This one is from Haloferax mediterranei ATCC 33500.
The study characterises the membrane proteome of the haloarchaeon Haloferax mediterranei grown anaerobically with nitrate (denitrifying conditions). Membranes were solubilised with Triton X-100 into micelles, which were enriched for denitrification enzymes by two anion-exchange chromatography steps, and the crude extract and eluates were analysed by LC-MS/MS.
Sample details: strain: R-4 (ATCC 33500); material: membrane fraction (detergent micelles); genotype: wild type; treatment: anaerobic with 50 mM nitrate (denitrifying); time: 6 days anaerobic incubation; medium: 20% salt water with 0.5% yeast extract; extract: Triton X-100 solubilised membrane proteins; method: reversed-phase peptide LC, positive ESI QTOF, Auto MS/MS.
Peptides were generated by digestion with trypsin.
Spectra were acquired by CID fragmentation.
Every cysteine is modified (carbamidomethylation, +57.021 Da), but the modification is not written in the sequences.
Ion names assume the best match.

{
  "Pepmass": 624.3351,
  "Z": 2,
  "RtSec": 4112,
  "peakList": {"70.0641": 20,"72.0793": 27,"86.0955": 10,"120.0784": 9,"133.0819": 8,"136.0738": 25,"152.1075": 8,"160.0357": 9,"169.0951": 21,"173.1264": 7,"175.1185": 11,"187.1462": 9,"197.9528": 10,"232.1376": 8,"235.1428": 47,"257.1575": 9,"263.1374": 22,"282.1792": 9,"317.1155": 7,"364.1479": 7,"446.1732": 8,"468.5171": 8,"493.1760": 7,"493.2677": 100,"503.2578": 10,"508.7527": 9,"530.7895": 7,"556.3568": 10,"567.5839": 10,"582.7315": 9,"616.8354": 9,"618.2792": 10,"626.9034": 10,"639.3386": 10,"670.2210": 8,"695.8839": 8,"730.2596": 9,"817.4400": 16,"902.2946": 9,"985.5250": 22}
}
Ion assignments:
- 175.1185: y1
- 817.4400: y7
- 985.5250: y9
- 493.2677: y9(2+)
- 263.1374: b2
- 235.1428: a2
- 169.0951: internal PA
- 282.1792: internal PAL
- 70.0641: immonium P
- 72.0793: immonium V
- 86.0955: immonium L/I
- 136.0738: immonium Y
Potential peptides:
- YVPALVDDLSR (prob. 35%)
Neutral mass: 1246.656 Da